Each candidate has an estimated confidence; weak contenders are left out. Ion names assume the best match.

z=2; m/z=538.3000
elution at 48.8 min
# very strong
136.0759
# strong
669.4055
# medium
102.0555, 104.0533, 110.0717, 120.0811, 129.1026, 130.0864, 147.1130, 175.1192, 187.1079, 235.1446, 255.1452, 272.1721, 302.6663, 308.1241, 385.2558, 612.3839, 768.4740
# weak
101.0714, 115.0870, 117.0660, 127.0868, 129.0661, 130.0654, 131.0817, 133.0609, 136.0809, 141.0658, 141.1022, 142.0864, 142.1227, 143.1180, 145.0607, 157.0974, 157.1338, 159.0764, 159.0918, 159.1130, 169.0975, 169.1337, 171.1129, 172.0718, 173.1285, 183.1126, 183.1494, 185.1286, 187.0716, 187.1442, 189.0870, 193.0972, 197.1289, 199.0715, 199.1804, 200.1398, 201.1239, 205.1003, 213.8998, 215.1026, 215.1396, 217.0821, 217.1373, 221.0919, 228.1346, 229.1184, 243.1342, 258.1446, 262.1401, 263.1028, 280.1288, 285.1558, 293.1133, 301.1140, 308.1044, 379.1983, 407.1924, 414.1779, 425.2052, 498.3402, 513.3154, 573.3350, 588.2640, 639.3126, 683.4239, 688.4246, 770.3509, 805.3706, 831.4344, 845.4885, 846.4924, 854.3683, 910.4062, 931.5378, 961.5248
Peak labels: a2 = 117.0660 | internal VG-CO = 129.1026 | imm. Y = 136.0759 | b2 = 145.0607 | internal VG = 157.0974 | internal GN = 172.0718 | y1 = 175.1192 | internal GY-CO = 193.0972 | internal NI-CO = 200.1398 | internal GY = 221.0919 | internal NI = 228.1346 | y2-NH3 = 255.1452 | y2 = 272.1721 | a3 = 280.1288 | internal GNI = 285.1558 | b3 = 308.1241 | a4 = 379.1983 | y3 = 385.2558 | b4 = 407.1924 | y4 = 498.3402 | y5 = 612.3839 | y6 = 669.4055 | y7 = 768.4740 | y8 = 931.5378
Plausible peptides: {"SGYVGNIIPR": "99%"}
Elemental formula: C48H78N14O14 | Error: +3.0 ppm | Explained intensity: 55% | Bonds covered: 8 of 9 | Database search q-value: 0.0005 | Observed mass: 1074.585 Da

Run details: Sample conditions: organism: mouse gut metagenome; material: faeces. The enzyme used for digestion was trypsin. Peptides were fragmented with HCD and the spectra were recorded on Q Exactive HF.